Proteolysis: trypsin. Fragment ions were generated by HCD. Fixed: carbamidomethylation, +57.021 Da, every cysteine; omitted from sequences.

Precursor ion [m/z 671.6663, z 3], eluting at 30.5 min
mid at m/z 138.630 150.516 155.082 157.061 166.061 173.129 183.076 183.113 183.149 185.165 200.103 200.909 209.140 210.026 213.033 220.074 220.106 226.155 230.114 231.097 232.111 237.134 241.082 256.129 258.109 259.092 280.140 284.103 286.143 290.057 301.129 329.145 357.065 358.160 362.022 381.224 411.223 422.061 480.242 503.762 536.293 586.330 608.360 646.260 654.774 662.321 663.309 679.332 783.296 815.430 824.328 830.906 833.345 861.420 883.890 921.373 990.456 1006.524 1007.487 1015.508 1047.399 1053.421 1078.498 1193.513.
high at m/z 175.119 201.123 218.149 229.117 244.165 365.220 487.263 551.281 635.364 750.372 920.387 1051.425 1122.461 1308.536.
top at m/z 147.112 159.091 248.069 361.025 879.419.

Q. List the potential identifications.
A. GKAHAAVWNAQEAQADFAK (confidence 0.99)

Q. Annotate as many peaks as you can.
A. 147.112 is y(1), 159.091 is immonium W, 879.419 is y(8), 750.372 is y(7), 635.364 is b(7), 218.149 is y(2), 365.220 is y(3), 551.281 is y(5), 201.123 is y(2)-NH3, 990.456 is y(9)-NH3, 480.242 is y(4), 503.762 is b(10)++, 1006.524 is b(10), 1007.487 is y(9), 536.293 is b(6), 411.223 is b(8)++, 1078.498 is y(10), 679.332 is y(6), 232.111 is y(4)-NH3++, 662.321 is y(6)-NH3, 861.420 is y(8)-H2O, 329.145 is internal-AQE, 183.113 is y(3)++, 280.140 is internal-AHA